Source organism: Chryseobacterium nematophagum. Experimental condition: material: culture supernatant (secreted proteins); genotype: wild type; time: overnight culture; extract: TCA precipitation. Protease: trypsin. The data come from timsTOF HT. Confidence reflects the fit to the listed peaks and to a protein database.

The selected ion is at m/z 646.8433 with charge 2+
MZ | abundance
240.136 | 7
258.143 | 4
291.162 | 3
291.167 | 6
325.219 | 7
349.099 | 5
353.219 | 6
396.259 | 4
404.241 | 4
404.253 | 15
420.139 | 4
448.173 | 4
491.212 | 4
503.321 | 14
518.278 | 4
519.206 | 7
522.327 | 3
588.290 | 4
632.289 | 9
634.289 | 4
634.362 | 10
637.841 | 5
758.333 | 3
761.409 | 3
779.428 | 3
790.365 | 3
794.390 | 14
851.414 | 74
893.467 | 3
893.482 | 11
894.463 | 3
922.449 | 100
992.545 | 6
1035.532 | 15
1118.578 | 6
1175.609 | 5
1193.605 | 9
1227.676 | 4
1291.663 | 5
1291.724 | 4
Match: VGTIAGC(+57.02)MVLSGK
Est. probability: 99%
Alternative assignments: none
Elemental formula: C54H97N15O17S2; Calculated monoisotopic mass: 1291.6628 Da; Share of listed intensity explained: 77%; Cleavages seen: 9 of 12; Precursor neutral mass: 1291.672 Da; Order taken from the database: G2-T3, S11-K13
What each peak is: y3 = 291.167, y4 = 404.253, y5 = 503.321, y6 = 634.362, y7 = 794.390, y8 = 851.414, y9 = 922.449, y10 = 1035.532, y10 2+ = 518.278, y12 = 1193.605, b3 = 258.143, b8 = 790.365, y11-H2O = 1118.578, y12-H2O = 1175.609, b3-H2O = 240.136, b4-H2O = 353.219, prec-H2O 2+ = 637.841, internal GC(+57.02)M = 349.099, internal AGC(+57.02)M = 420.139, internal GC(+57.02)MV = 448.173